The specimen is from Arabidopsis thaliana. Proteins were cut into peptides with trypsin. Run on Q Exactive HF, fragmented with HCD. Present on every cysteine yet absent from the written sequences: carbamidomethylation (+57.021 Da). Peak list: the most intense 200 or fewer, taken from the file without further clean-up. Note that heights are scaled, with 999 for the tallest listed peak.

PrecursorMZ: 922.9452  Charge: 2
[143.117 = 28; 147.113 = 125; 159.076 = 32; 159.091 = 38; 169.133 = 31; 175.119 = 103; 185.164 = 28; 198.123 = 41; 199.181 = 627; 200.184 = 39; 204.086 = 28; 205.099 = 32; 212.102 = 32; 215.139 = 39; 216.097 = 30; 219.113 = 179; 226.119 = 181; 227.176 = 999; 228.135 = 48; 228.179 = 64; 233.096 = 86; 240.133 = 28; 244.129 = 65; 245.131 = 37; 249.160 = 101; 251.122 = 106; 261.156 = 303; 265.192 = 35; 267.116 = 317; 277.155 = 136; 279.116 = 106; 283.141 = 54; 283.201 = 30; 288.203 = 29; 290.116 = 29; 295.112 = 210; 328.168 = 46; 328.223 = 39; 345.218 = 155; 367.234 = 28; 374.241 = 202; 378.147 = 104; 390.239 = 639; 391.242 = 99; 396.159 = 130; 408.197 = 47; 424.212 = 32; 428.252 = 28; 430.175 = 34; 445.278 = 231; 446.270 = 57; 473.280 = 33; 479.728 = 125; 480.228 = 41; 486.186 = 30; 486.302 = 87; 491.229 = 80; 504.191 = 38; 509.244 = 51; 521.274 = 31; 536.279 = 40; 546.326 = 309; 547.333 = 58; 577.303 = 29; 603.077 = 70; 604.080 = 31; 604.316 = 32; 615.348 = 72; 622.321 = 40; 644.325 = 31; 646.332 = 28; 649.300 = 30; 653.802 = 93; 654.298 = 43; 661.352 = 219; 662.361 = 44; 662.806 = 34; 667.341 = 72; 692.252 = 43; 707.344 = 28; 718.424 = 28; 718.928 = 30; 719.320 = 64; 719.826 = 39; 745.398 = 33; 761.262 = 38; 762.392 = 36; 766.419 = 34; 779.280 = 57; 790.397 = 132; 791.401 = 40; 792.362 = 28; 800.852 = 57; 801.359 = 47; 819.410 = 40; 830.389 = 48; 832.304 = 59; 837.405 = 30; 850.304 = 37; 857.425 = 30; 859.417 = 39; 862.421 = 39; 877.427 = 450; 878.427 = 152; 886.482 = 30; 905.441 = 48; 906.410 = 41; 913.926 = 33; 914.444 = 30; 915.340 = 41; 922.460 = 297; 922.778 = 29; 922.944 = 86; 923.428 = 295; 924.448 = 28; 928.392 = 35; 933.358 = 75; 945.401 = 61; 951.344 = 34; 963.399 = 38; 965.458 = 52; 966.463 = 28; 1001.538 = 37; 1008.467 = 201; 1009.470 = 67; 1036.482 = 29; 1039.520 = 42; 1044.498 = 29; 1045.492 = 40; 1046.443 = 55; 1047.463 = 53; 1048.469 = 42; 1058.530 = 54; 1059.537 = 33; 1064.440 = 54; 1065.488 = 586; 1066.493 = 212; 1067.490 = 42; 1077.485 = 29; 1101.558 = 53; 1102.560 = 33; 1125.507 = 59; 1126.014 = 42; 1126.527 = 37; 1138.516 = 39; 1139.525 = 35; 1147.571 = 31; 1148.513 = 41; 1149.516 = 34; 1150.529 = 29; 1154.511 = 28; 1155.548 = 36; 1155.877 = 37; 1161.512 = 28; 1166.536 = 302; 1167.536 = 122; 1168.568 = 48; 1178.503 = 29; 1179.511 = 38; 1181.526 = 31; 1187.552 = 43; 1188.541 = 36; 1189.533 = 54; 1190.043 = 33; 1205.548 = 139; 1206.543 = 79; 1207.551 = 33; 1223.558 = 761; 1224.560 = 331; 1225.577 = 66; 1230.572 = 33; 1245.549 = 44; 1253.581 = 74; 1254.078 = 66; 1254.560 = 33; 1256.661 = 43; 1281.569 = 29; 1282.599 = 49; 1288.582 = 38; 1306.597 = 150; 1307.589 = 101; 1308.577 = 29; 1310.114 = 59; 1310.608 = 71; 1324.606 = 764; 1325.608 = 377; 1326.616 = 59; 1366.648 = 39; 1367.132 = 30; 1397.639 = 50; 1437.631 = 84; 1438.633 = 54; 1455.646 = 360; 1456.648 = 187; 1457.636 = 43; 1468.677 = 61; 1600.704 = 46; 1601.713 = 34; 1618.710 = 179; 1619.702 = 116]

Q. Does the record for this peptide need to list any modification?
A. No, there is none to report.

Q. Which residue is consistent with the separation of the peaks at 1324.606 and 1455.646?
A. Peak-to-peak difference 131.040; matches methionine (M), residue mass 131.040.

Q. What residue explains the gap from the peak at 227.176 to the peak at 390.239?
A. Gap 163.063: tyrosine (Y), residue mass 163.063.

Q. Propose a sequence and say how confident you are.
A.
1) LLYMTGTGMSEDTALNK (0.99)

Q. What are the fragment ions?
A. 227.176: b_2, 1324.606: y_13, 1223.558: y_12, 390.239: b_3, 199.181: a_2, 1065.488: y_10, 877.427: y_8, 1325.608: y_13 13C, 1455.646: y_14, 1224.560: y_12 13C, 267.116: internal-YM-CO, 546.326: y_5, 261.156: y_2, 1166.536: y_11, 445.278: y_4, 661.352: y_6, 1066.493: y_10 13C, 295.112: internal-YM, 374.241: y_3, 1008.467: y_9, 1456.648: y_14 13C, 1618.710: y_15, 878.427: y_8 13C, 1306.597: y_13-H2O, 1205.548: y_12-H2O, 277.155: internal-LY, 790.397: y_7, 396.159: internal-YMT, 147.113: y_1, 1167.536: y_11 13C, 1619.702: y_15 13C, 378.147: internal-YMT-H2O, 249.160: internal-LY-CO, 1307.589: y_13-H2O 13C, 391.242: b_3 13C, 653.802: y_13-H2O++, 233.096: internal-MT, 922.944: parent++, 1437.631: y_14-H2O, 1206.543: y_12-H2O 13C, 1009.470: y_9 13C, 244.129: y_2-NH3, 719.320: y_14-H2O++, 228.179: b_2 13C, 1326.616: y_13 13C2, 547.333: y_5 13C, 800.852: y_15-H2O++, 1438.633: y_14-H2O 13C, 509.244: internal-LYMT, 228.135: internal-LN, 408.197: internal-LYM, 801.359: y_15-H2O++ 13C, 1600.704: y_15-H2O, 662.361: y_6 13C, 654.298: y_13-H2O++ 13C, 1067.490: y_10 13C2, 622.321: b_5, 819.410: b_8-H2O, 791.401: y_7 13C, 859.417: y_8-H2O, 719.826: y_14-H2O++ 13C, 200.184: a_2 13C, 762.392: b_7-H2O, 1601.713: y_15-H2O 13C, 662.806: y_13++, 1207.551: y_12-H2O 13C2, 604.316: b_5-H2O, 159.076: internal-TG, 205.099: internal-MT-CO, 521.274: b_4, 644.325: y_6-NH3, 216.097: internal-GTG, 290.116: internal-MTG, 428.252: y_4-NH3